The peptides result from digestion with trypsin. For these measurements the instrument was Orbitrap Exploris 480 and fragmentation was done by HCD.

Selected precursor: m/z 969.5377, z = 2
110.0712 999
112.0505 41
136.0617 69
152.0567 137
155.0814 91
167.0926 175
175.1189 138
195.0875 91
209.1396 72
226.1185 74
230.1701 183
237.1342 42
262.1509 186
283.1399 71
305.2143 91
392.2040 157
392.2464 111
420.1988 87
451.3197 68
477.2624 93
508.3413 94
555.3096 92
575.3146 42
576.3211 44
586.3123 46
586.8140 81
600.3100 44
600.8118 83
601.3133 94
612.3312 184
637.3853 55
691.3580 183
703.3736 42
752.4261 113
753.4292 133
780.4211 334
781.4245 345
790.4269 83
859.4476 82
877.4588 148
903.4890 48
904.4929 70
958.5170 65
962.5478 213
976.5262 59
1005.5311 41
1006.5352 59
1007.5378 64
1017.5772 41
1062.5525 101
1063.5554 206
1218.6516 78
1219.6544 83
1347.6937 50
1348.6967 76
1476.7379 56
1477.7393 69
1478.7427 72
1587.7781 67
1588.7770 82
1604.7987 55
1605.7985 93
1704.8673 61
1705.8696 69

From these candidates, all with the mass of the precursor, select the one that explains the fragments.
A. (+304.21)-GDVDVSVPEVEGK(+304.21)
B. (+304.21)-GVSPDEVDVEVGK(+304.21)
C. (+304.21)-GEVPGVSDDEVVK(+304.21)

A - (+304.21)-GDVDVSVPEVEGK(+304.21). Number of matched b and y ions: 9 for A, 2 for B and 1 for C.

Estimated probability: 99%
Interpreted peaks:
* 305.2143 = tag ion
* 451.3197 = y1
* 477.2624 = b2
* 508.3413 = y2
* 637.3853 = y3
* 691.3580 = b4
* 790.4269 = b5
* 859.4476 = b6-H2O
* 877.4588 = b6
* 958.5170 = b7-H2O
* 962.5478 = y6
* 976.5262 = b7